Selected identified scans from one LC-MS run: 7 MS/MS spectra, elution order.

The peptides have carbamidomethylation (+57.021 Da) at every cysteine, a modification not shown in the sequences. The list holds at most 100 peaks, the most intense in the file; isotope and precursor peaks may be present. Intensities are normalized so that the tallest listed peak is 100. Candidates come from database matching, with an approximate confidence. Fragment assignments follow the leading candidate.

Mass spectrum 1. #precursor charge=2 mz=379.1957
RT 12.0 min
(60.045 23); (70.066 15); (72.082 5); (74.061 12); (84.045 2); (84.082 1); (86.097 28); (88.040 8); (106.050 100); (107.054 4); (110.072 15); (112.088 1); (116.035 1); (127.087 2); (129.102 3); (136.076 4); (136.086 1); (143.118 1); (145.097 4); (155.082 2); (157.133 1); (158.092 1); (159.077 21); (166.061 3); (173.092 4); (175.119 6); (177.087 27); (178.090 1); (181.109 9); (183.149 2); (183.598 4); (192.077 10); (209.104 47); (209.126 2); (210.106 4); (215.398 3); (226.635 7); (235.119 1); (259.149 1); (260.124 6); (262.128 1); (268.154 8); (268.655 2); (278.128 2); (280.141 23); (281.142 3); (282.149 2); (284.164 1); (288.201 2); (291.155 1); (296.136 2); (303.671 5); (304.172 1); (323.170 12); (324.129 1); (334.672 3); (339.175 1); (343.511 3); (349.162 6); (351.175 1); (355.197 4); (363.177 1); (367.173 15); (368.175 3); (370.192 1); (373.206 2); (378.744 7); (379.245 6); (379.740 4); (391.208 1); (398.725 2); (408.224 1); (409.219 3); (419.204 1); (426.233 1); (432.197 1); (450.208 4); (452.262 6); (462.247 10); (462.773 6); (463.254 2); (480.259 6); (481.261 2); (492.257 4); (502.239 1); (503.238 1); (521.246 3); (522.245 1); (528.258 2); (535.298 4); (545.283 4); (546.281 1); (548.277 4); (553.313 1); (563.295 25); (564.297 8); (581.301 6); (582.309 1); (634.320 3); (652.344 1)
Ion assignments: imm. S 60.045; imm. T 74.061; imm. L/I 86.097; y1-H2O+ 88.040; y1+ 106.050; y1+ iso1 107.054; imm. H 110.072; int TA-CO 145.097; int TA-H2O 155.082; y2-H2O+ 159.077; int TA 173.092; y2+ 177.087; y2+ iso1 178.090; a2+ 181.109; b2+ 209.104; b2+ iso1 210.106; y3-H2O+ 260.124; b3-H2O+ 262.128; b3+ 280.141; b3+ iso1 281.142; b6-H2O++ 282.149; b6++ 291.155; int HAS 296.136; y7-H2O++ 334.672; b4-H2O+ 349.162; b4+ 367.173; b4+ iso1 368.175; precursor-H2O++ 370.192; y4-H2O+ 373.206; int HASL 409.219; a5+ 452.262; b5-H2O+ 462.247; b5-H2O+ iso1 463.254; b5+ 480.259; b5+ iso1 481.261; a6+ 553.313; b6-H2O+ 563.295; b6-H2O+ iso1 564.297; b6+ 581.301; b6+ iso1 582.309; b7-H2O+ 634.320; b7+ 652.344
Candidate peptides:
1) AHASLTAS (very high)
Calculated monoisotopic mass: 756.3766 Da; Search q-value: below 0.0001; From protein: Small ribosomal subunit protein bS20 (rpsT, Q0RP83); Residues whose order the peaks leave open: A1-H2

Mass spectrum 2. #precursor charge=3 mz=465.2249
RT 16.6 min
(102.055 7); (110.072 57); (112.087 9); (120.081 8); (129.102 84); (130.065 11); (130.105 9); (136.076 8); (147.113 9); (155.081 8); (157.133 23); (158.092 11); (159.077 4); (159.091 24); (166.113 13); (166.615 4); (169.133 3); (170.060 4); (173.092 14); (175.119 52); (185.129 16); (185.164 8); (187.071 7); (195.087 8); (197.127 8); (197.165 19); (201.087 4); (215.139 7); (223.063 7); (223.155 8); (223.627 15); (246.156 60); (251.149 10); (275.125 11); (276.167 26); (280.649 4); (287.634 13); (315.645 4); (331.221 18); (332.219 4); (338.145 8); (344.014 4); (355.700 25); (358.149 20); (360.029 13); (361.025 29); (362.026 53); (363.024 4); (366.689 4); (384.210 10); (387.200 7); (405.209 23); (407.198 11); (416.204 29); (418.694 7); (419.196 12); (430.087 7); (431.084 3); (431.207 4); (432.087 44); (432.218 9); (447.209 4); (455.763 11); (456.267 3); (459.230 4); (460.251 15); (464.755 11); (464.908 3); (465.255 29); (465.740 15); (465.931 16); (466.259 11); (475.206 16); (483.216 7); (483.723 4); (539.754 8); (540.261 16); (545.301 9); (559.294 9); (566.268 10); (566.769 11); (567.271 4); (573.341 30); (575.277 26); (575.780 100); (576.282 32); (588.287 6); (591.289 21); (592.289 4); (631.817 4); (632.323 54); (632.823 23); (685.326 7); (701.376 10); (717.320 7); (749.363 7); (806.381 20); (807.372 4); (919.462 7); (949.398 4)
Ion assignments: imm. E 102.055; imm. H 110.072; imm. R-NH3 112.087; y1-NH3+ 158.092; imm. W 159.091; a2+ 173.092; y1+ 175.119; b2+ 201.087; y2+ 276.167; y4-NH3++ 287.634; b3+ 338.145; y3-H2O+ 387.200; y3+ 405.209; a4+ 447.209; b4+ 475.206; b5+ 588.287; y4+ 591.289; y4+ iso1 592.289; y6+ 749.363; y7+ 806.381; y8+ 919.462
Candidate peptides:
1) AEHHIGGTWETR (very high)
Calculated monoisotopic mass: 1392.6535 Da; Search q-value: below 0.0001; From protein: histidine kinase (kdpD, Q0RF14); Residues whose order the peaks leave open: A1-E2, G7-T8

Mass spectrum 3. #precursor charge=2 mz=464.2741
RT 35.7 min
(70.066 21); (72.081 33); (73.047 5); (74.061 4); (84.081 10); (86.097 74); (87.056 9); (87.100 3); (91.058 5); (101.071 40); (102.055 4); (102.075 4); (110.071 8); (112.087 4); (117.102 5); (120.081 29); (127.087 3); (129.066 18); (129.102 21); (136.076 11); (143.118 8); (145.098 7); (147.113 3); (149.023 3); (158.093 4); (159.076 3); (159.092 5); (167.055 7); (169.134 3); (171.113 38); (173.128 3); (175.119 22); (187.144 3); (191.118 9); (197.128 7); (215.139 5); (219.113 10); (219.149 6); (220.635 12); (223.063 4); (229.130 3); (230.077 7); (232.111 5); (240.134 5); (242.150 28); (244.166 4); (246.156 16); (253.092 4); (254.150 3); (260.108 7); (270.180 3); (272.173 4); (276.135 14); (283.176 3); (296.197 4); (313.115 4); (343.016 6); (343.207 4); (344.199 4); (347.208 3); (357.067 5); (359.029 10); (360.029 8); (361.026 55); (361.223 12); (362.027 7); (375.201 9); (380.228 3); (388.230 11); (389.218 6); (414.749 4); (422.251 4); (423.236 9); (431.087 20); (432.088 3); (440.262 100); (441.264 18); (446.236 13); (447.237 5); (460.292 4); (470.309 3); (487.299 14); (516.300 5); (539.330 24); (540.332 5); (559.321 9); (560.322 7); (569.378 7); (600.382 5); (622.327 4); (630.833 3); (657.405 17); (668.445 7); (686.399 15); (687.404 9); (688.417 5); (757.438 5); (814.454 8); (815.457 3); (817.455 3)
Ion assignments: imm. P 70.066; imm. V 72.081; imm. L/I 86.097; imm. L/I iso1 87.100; int GA-CO 101.071; int GA-CO iso1 102.075; imm. R-NH3 112.087; imm. F 120.081; int GA 129.066; a2+ 143.118; y1-NH3+ 158.093; int VP-CO 169.134; b2+ 171.113; y1+ 175.119; int AF-CO 191.118; int VP 197.128; int AF 219.113; y4++ 220.635; y2-NH3+ 229.130; b3+ 242.150; y2+ 246.156; int GAF 276.135; y3+ 343.207; int FVP 344.199; a4+ 361.223; int GAFV 375.201; b4+ 389.218; y4-H2O+ 422.251; y4-NH3+ 423.236; y4+ 440.262; y4+ iso1 441.264; y5+ 539.330; y5+ iso1 540.332; y6+ 686.399; y6+ iso1 687.404; y7+ 757.438; y8+ 814.454; y8+ iso1 815.457
Candidate peptides:
1) LGAFVPPAR (very high)
Calculated monoisotopic mass: 926.5338 Da; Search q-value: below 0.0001; From protein: assimilatory sulfite reductase (ferredoxin) (FRAAL1017, Q0RRY3); Residues whose order the peaks leave open: none
Looks chimeric with: ASLGLVAAAR (2+), giving b2+ 159.076; y4+ 388.230; y5+ 487.299; y6+ 600.382; y7+ 657.405

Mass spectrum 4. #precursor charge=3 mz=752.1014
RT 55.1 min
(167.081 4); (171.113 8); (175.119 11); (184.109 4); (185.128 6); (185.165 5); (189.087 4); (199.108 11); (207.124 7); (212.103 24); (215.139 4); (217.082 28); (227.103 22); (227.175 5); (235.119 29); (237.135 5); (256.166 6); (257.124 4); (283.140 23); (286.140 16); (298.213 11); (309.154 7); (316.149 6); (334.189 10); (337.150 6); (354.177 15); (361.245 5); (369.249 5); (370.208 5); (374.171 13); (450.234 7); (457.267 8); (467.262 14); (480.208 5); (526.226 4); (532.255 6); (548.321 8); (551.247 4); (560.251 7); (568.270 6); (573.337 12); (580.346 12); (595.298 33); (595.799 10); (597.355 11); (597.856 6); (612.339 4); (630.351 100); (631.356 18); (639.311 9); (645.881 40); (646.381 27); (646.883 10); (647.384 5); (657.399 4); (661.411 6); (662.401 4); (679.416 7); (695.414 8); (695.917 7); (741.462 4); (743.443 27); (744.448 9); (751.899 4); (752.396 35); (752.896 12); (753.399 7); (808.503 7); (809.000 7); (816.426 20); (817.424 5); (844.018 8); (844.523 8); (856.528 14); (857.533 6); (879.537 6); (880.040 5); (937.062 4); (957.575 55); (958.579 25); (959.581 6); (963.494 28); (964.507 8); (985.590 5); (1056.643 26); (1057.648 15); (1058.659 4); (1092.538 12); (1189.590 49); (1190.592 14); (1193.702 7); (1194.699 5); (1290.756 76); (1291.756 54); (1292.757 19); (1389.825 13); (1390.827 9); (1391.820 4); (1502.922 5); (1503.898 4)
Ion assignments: b2+ 171.113; y1+ 175.119; int PN-CO 184.109; int AL 185.128; int PT 199.108; int PH-CO 207.124; int PN 212.103; int TL 215.139; int LI 227.175; int PH 235.119; int HV 237.135; int AAL 256.166; int NAA 257.124; int PNA 283.140; b3+ 286.140; int ALI 298.213; int VPH 334.189; int PNAA 354.177; int AALI 369.249; int NAAL 370.208; int PNAAL 467.262; b5-NH3+ 480.208; int PHVTL 548.321; b6-NH3+ 551.247; b6+ 568.270; y5+ 573.337; int PNAALI 580.346; y11++ 597.355; y11++ iso1 597.856; b7+ 639.311; y12++ 645.881; y12++ iso1 646.381; y12++ iso2 646.883; y12++ iso3 647.384; y13++ 695.414; y13++ iso1 695.917; y7+ 743.443; y7+ iso1 744.448; y15++ 808.503; y15++ iso1 809.000; y16++ 844.018; y16++ iso1 844.523; y8+ 856.528; y8+ iso1 857.533; y17++ 879.537; y17++ iso1 880.040; y9+ 957.575; y9+ iso1 958.579; y9+ iso2 959.581; y10+ 1056.643; y10+ iso1 1057.648; y10+ iso2 1058.659; y11+ 1193.702; y11+ iso1 1194.699; y12+ 1290.756; y12+ iso1 1291.756; y12+ iso2 1292.757; y13+ 1389.825; y13+ iso1 1390.827; y13+ iso2 1391.820; y14+ 1502.922
Candidate peptides:
1) LGDPNAALIVPHVTLLGPTTVR (very high)
Calculated monoisotopic mass: 2253.2845 Da; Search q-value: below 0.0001; From protein: Secreted protein putative phosphodiesterase domain (FRAAL1171, Q0RRI6); Residues whose order the peaks leave open: L1-G2, P4-N5, L16-G17, P18-V21
Looks chimeric with: TDVPEFWPGDTLK (2+), giving b2+ 217.082; b3+ 316.149; y3+ 361.245; y6+ 630.351; y7+ 816.426; y8+ 963.494; y9+ 1092.538; y10+ 1189.590

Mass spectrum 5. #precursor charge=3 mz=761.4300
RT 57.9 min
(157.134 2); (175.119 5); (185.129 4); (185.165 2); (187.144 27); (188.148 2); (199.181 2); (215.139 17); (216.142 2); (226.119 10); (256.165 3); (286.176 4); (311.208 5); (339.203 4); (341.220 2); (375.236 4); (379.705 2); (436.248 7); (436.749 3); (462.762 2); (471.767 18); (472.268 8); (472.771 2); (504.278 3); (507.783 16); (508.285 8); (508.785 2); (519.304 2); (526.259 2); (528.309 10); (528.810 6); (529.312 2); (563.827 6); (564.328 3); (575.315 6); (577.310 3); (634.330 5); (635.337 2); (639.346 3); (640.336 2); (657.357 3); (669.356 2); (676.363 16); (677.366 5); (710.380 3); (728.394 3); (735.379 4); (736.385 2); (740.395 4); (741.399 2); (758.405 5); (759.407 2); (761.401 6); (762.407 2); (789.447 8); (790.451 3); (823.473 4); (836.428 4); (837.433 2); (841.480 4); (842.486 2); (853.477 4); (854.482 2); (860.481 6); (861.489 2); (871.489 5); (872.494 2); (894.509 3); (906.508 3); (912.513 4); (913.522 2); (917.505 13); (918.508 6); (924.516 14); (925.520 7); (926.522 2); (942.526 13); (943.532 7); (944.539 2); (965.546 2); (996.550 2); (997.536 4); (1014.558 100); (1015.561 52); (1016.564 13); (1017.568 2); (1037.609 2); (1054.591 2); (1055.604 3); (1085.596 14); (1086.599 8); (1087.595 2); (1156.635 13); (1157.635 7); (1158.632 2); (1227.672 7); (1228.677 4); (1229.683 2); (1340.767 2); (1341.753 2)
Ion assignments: int LA-CO 157.134; y1+ 175.119; int LA 185.129; a2+ 187.144; a2+ iso1 188.148; b2+ 215.139; b2+ iso1 216.142; int APG 226.119; int ALA 256.165; b3+ 286.176; int PGAI 339.203; y3+ 375.236; y4+ 504.278; y10++ 507.783; y10++ iso1 508.285; y10++ iso2 508.785; y5+ 575.315; b8-H2O+ 669.356; y6+ 676.363; y6+ iso1 677.366; b9-H2O+ 740.395; b9-H2O+ iso1 741.399; b9+ 758.405; b9+ iso1 759.407; y7+ 789.447; y7+ iso1 790.451; b10-H2O+ 853.477; b10-H2O+ iso1 854.482; y8+ 860.481; y8+ iso1 861.489; b10+ 871.489; b10+ iso1 872.494; y9+ 917.505; y9+ iso1 918.508; b11-H2O+ 924.516; b11-H2O+ iso1 925.520; b11-H2O+ iso2 926.522; b11+ 942.526; b11+ iso1 943.532; b11+ iso2 944.539; y10-H2O+ 996.550; y10-NH3+ 997.536; y10+ 1014.558; y10+ iso1 1015.561; y10+ iso2 1016.564; y10+ iso3 1017.568; b12-H2O+ 1037.609; b12+ 1055.604; y11+ 1085.596; y11+ iso1 1086.599; y11+ iso2 1087.595; y12+ 1156.635; y12+ iso1 1157.635; y12+ iso2 1158.632; y13+ 1227.672; y13+ iso1 1228.677; y13+ iso2 1229.683
Candidate peptides:
1) TLAGTGSVALALAAAPGAITAESLR (very high)
Calculated monoisotopic mass: 2281.2642 Da; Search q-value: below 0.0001; From protein: Probable cytosol aminopeptidase (pepA, Q0RFF5); Residues whose order the peaks leave open: T1-L2, G4-A9, S23-L24
Looks chimeric with: LLNVASYDVELDLTTGPGTFR (3+), giving b3+ 341.220; y5+ 577.310; y6+ 634.330; y7+ 735.379; y8+ 836.428

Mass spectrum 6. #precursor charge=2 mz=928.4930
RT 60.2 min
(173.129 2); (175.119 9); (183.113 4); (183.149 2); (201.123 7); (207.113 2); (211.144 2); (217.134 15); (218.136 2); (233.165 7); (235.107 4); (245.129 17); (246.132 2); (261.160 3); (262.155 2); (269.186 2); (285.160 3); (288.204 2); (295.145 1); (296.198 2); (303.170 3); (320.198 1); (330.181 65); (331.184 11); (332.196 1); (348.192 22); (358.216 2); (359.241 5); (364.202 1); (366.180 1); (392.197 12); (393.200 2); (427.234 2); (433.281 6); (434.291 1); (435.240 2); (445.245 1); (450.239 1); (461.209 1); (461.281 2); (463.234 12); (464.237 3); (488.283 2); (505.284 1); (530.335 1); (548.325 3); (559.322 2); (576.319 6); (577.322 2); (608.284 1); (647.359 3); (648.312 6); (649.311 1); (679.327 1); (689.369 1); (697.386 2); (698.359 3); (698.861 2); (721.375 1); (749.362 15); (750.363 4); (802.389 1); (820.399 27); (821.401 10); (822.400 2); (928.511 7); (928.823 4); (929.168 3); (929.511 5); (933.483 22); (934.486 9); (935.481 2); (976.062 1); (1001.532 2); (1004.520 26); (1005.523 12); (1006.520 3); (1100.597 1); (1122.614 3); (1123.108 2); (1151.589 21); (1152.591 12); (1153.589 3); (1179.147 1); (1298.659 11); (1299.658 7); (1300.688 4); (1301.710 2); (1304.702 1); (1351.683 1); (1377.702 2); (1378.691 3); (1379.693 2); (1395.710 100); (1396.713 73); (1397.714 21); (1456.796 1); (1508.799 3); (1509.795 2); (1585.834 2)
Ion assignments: a2+ 173.129; y1+ 175.119; b2-H2O+ 183.113; int LP-CO 183.149; b2+ 201.123; int SF-CO 207.113; int LP 211.144; int PF-CO 217.134; int PF-CO iso1 218.136; int FL-CO 233.165; int SF 235.107; int PF 245.129; int PF iso1 246.132; int FL 261.160; y2+ 288.204; int FF 295.145; a3+ 320.198; b3-H2O+ 330.181; b3-H2O+ iso1 331.184; int FAL 332.196; b3+ 348.192; int FLP 358.216; y3+ 359.241; int FFA 366.180; int PFF 392.197; int PFF iso1 393.200; a4+ 433.281; int SFLP 445.245; b4+ 461.281; int PFFA 463.234; int PFFA iso1 464.237; y4+ 488.283; int FLPF 505.284; int PFFAL 576.319; int PFFAL iso1 577.322; int PFFALA 647.359; y5+ 648.312; y5+ iso1 649.311; y12++ 698.359; y12++ iso1 698.861; y6+ 749.362; y6+ iso1 750.363; y7-H2O+ 802.389; y7+ 820.399; y7+ iso1 821.401; y7+ iso2 822.400; y8+ 933.483; y8+ iso1 934.486; y8+ iso2 935.481; y9+ 1004.520; y9+ iso1 1005.523; y9+ iso2 1006.520; y10+ 1151.589; y10+ iso1 1152.591; y10+ iso2 1153.589; y11+ 1298.659; y11+ iso1 1299.658; y12-H2O+ 1377.702; y12-NH3+ 1378.691; y12-NH3+ iso1 1379.693; y12+ 1395.710; y12+ iso1 1396.713; y12+ iso2 1397.714; y13+ 1508.799; y13+ iso1 1509.795
Candidate peptides:
1) LSFLPFFALATCEALR (very high)
Calculated monoisotopic mass: 1854.9702 Da; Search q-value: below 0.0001; From protein: Dihydrolipoamide acetyltransferase component of pyruvate dehydrogenase complex (sucB, Q0RFF3); Residues whose order the peaks leave open: L1-S2

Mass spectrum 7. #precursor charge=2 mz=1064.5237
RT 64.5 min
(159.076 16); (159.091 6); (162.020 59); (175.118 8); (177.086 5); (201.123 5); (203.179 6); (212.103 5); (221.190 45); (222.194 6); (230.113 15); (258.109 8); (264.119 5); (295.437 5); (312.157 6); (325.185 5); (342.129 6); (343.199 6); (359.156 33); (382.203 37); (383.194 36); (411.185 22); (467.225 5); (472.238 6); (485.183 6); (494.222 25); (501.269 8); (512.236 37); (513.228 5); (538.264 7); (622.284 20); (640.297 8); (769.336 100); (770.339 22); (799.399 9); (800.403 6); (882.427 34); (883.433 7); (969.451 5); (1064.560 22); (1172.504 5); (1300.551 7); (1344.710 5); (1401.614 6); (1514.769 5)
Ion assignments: y2-H2O+ 159.076; y2+ 177.086; int IS 201.123; int TQ-H2O 212.103; int TQ 230.113; int QE 258.109; y3+ 264.119; int ITQ-H2O 325.185; int ITQ 343.199; int TQE 359.156; a4+ 383.194; b4+ 411.185; int ITQE 472.238; b5-H2O+ 494.222; y6-H2O+ 501.269; b5+ 512.236; b6-H2O+ 622.284; b6+ 640.297; b7+ 769.336; b7+ iso1 770.339; b8+ 882.427; b8+ iso1 883.433; b9+ 969.451
Candidate peptides:
1) (pyro)-QDAITQEISEIVGGANALASAS (high)
Calculated monoisotopic mass: 2127.0332 Da; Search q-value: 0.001; From protein: ATP synthase gamma chain (atpG, Q0RDB3); Residues whose order the peaks leave open: Q1-I4, E10-A19, A21-S22

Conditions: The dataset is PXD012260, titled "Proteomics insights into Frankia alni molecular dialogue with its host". Source species: Frankia alni ACN14a. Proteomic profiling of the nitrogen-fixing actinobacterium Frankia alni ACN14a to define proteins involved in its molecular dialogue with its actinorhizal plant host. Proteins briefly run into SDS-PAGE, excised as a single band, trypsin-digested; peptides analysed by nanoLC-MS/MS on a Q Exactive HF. The sample: strain: ACN14a. The sample was digested using trypsin.